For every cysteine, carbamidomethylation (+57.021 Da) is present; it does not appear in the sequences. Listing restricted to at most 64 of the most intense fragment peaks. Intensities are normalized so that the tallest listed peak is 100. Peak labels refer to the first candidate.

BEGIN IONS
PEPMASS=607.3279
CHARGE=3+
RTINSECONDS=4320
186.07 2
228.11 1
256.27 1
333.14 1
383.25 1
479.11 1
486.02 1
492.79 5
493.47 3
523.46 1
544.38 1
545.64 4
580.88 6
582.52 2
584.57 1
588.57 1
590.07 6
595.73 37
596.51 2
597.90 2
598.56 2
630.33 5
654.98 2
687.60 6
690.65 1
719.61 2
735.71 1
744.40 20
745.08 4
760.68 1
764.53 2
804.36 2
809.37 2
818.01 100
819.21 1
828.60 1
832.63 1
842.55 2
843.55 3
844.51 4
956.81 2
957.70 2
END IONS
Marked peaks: 545.64 -> y14^3+; 580.88 -> y10^2+; 630.33 -> y11^2+; 687.60 -> y12^2+; 744.40 -> y13^2+; 818.01 -> y14^2+
Proposed sequence: GQFNNVDNVIISK[Label:13C(6)15N(2)]PMK[Label:13C(6)15N(2)]
Match probability: 0.99
Modifications: a heavy SILAC label on K13 and a heavy SILAC label on K16 | Formula: C67[13C]12H130N18[15N]4O24S | Theoretical neutral mass: 1818.9633 Da | Bond coverage: 5 of 15 | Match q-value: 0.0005 | Protein: Anthranilate/para-aminobenzoate synthase component I (pabB, A0A0H3K7H3) | Residues: 190-205 | Organism: Staphylococcus aureus | Observed mass: 1818.962 Da | Stretches of unproven order: G1-Q2, D7-K16

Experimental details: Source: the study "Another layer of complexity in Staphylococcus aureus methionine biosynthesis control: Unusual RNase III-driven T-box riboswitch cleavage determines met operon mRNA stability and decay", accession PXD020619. The sample under study is from Staphylococcus aureus subsp. aureus str. Newman. The peptides result from digestion with trypsin. Fragmented using CID. Fragment masses are of low resolution, good to about 0.5 m/z.